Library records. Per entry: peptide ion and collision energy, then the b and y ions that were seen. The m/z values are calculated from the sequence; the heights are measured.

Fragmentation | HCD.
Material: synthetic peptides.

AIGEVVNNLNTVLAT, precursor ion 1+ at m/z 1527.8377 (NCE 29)
185.128 50 b2
242.150 30 b3
371.193 210 b4
470.261 390 b5
569.329 400 b6
618.346 20 y6
683.372 300 b7
797.415 569 b8
910.499 999 b9
959.516 40 y9
1024.542 340 b10
1125.590 509 b11
1224.658 380 b12
1337.742 210 b13
1408.779 100 b14

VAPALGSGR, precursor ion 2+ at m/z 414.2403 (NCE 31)
171.113 120 b2
175.119 50 y1
232.140 20 y2
245.143 10 y5²⁺
268.166 20 b3
319.172 50 y3
329.188 819 y7²⁺
339.203 30 b4
364.706 20 y8²⁺
376.194 579 y4
489.278 999 y5
560.315 859 y6
657.368 519 y7
728.405 30 y8

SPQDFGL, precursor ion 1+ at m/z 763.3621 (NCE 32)
185.092 240 b2
189.123 80 y2
313.151 170 b3
336.192 50 y3
428.178 999 b4
575.246 310 b5
579.277 30 y5
632.267 100 b6
676.330 180 y6

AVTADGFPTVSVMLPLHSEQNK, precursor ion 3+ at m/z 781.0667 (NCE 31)
147.113 40 y1
171.113 539 b2
261.156 70 y2
272.160 250 b3
343.198 20 b4
371.678 10 y6²⁺
389.214 40 y3
458.225 30 b5
476.746 100 y8²⁺
515.246 30 b6
518.257 60 y4
533.288 30 y9²⁺
598.808 20 y10²⁺
605.289 200 y5
648.342 20 y11²⁺
662.314 40 b7
691.858 60 y12²⁺
741.393 70 y13²⁺
742.348 200 y6
791.917 30 y14²⁺
840.443 539 y15²⁺
855.432 50 y7
913.977 40 y16²⁺
942.488 40 y17²⁺
952.485 999 y8
1000.001 60 y18²⁺
1035.520 30 y19²⁺
1065.569 250 y9
1086.044 30 y20²⁺
1196.609 340 y10
1295.678 110 y11
1382.710 320 y12
1481.778 60 y13
1582.826 30 y14
1679.879 90 y15

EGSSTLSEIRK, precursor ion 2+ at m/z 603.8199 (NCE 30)
147.113 130 y1
187.071 120 b2
274.103 80 b3
303.214 110 y2
361.135 20 b4
416.298 250 y3
423.756 40 y7²⁺
462.183 30 b5
467.272 190 y8²⁺
510.788 250 y9²⁺
545.341 210 y4
575.267 20 b6
632.373 999 y5
745.457 829 y6
846.504 480 y7
904.426 20 b9
933.536 250 y8
1020.568 110 y9
1060.527 70 b10
1077.590 20 y10

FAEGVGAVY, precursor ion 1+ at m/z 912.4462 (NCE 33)
182.081 80 y1
219.113 989 b2
281.150 370 y2
348.155 599 b3
405.177 999 b4
504.245 350 b5
508.277 40 y5
561.267 400 b6
632.304 679 b7
731.372 130 b8

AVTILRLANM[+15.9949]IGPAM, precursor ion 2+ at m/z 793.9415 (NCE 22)
150.058 20 y1
171.113 20 b2
221.095 40 y2
272.160 40 b3
318.148 849 y3
375.170 999 y4
385.245 50 b4
476.801 10 b9²⁺
488.254 210 y5
498.329 40 b5
550.318 200 b10²⁺
606.860 50 b11²⁺
635.289 50 y6
635.371 310 b12²⁺
654.430 110 b6
683.897 180 b13²⁺
708.889 30 y13²⁺
719.416 360 b14²⁺
749.332 250 y7
767.514 90 b7
820.369 50 y8
838.551 380 b8
933.453 60 y9
952.594 120 b9
1089.554 80 y10
1099.629 220 b10
1202.638 60 y11
1212.713 789 b11
1269.735 679 b12
1416.770 10 y13

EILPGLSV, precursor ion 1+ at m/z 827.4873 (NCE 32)
205.118 40 y2
243.134 110 b2
318.202 30 y3
356.218 30 b3
375.224 20 y4
472.277 999 y5
510.292 70 b5
585.361 130 y6
623.376 30 b6
710.408 20 b7